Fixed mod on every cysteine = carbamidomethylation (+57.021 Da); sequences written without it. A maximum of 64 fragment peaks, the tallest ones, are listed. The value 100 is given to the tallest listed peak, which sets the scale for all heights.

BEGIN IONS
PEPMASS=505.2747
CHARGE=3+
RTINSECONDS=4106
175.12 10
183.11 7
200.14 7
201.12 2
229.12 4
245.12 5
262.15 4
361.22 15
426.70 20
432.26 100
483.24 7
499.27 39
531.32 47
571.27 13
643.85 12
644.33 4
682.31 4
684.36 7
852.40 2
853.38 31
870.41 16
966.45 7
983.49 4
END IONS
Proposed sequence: QVERADGNLVAVSR (confidence 0.99)
Formula: C62H108N22O22 | Calculated mass: 1512.8009 Da | Error: +0.9 ppm | Bond coverage: 7 of 13 | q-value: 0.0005 | Protein match: DNA-directed RNA polymerase subunit beta' (rpoC, Q88QP1) | Neutral mass: 1512.802 Da
Ions assigned: [(175.12, "y1"), (262.15, "y2"), (361.22, "y3"), (432.26, "y4"), (531.32, "y5"), (643.85, "y12++"), (870.41, "b8"), (983.49, "b9"), (245.12, "y2-NH3"), (682.31, "b6-NH3"), (852.40, "b8-H2O"), (853.38, "b8-NH3"), (426.70, "b8-H2O++"), (966.45, "b9-NH3"), (483.24, "b9-H2O++"), (200.14, "a2"), (499.27, "precursor-H2O+++"), (201.12, "internal VE-CO"), (229.12, "internal VE")]

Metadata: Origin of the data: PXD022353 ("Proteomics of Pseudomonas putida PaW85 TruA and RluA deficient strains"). Species sampled: Pseudomonas putida KT2440. The sample: strain: PaW85 (KT2440 isogenic); material: whole cells; genotype: truA deletion; medium: M9 glucose + casamino acids; time: mid-log phase. Protease for the digest: trypsin. MS instrument: LTQ Orbitrap XL.